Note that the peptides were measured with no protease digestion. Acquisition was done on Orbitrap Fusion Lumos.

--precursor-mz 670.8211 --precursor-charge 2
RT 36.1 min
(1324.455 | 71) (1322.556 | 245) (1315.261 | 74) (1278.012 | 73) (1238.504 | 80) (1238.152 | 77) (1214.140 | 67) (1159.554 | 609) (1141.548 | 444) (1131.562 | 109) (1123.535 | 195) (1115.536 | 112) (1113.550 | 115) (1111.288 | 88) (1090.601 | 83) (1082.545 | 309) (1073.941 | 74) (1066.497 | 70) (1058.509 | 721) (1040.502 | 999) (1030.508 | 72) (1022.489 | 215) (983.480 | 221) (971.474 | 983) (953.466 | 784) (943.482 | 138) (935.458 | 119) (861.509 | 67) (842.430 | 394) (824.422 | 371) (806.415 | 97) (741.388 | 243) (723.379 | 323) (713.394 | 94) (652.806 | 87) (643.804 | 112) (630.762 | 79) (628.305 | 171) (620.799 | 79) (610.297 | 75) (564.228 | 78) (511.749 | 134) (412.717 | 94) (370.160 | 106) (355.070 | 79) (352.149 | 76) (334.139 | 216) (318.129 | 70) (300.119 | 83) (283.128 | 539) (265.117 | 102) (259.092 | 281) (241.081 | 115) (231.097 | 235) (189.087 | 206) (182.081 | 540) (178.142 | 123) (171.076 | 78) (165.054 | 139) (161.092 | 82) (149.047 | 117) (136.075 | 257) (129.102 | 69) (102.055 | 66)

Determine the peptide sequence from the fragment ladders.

With m/z 670.8211 and charge 2+, the precursor has a neutral mass of 1339.628 Da.

With water plus a proton (19.018) as the starting point, the y ladder from the C-terminus reads:
y1 182.081: +163.063 = Y
y2 283.128: +101.047 = T
y3 370.160: +87.032 = S
y? 983.480: +613.320 = a gap (residues unknown)
y? 1082.545: +99.065 = V
Taking the last y ion from MH+ leaves 258.09 = maybe E + E

b ions read from the N-terminal end; the starting point is a proton (1.007):
b2 259.092: +258.085 = maybe E + E
b? 628.305: +369.213 = a gap (residues unknown)
b? 741.388: +113.083 = L/I
b? 842.430: +101.042 = T
b? 971.474: +129.044 = E
b? 1058.509: +87.035 = S
b? 1159.554: +101.045 = T
Last b ion to whole peptide (MH+, less water): 163.07 = Y

b 628.305 plus y 983.480 differs from the neutral mass plus two protons by 270.14 = maybe N + R; order not shown

Partial sequence: <gap 258.085>V<gap 270.14>LTESTY. Read L as L or I.

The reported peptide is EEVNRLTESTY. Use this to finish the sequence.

258.085 = EE (calculated 258.085)
270.14 = NR (calculated 270.144)
Calculated mass 1339.626 Da; observed 1339.628 Da.

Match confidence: 0.99
What each peak is:
182.081 y1
283.128 y2
370.160 y3
983.480 y8
1082.545 y9
259.092 b2
628.305 b5
741.388 b6
842.430 b7
971.474 b8
1058.509 b9
1159.554 b10
265.117 y2-H2O
352.149 y3-H2O
241.081 b2-H2O
610.297 b5-H2O
723.379 b6-H2O
824.422 b7-H2O
412.717 b7-H2O^2
953.466 b8-H2O
1040.502 b9-H2O
1141.548 b10-H2O
102.055 a1
231.097 a2
713.394 a6
943.482 a8
1030.508 a9
1131.562 a10
161.092 int. ST-CO
171.076 int. ST-H2O
189.087 int. ST
300.119 int. TES-H2O
318.129 int. TES
136.075 Y immonium